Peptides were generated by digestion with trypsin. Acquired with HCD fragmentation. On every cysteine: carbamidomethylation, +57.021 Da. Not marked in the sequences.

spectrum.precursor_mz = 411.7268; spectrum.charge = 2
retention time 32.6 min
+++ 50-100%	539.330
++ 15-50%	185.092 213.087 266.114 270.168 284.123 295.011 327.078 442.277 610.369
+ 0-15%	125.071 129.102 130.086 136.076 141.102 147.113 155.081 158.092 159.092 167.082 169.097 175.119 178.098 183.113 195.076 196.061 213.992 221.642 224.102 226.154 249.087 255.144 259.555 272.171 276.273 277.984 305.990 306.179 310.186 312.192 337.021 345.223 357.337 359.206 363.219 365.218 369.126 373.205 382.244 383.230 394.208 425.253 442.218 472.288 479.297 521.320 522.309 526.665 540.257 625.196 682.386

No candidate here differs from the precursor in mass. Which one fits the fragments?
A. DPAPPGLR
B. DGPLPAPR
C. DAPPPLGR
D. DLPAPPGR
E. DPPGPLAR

Choose A, DPAPPGLR.

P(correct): 0.98
Fragment ions:
175.12: y1
345.22: y3
442.28: y4
221.64: y4^2
539.33: y5
270.17: y5^2
610.37: y6
213.09: b2
284.12: b3
158.09: y1-17
425.25: y4-17
195.08: b2-18
266.11: b3-18
185.09: a2
141.10: int PA-28
155.08: int PG
169.10: int PA
365.22: int PPGL